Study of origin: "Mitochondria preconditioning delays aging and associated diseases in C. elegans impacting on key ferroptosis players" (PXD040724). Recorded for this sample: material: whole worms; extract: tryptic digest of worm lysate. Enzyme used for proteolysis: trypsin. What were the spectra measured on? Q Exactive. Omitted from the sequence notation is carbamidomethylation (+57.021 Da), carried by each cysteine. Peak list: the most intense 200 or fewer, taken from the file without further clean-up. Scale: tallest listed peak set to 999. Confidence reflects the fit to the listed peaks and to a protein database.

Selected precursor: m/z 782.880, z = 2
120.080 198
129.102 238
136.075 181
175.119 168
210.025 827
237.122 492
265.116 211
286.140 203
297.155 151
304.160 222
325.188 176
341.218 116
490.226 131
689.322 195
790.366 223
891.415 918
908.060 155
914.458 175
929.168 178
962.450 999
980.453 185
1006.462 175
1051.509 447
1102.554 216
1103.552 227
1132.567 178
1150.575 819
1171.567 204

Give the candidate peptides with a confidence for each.
IGDFGLATTVNGDER
Confidence in the match: confident, 99%
Other possibilities: n/a

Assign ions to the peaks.
y1: 175.12
y2: 304.16
y6: 689.32
y7: 790.37
y8: 891.42
y9: 962.45
y11: 1132.57
b3: 286.14
b5: 490.23
immonium F: 120.08

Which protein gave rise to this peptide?
Serine/threonine-protein kinase plk-1 (plk-1, P34331), residues 177 to 191.

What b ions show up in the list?
b3 and b5.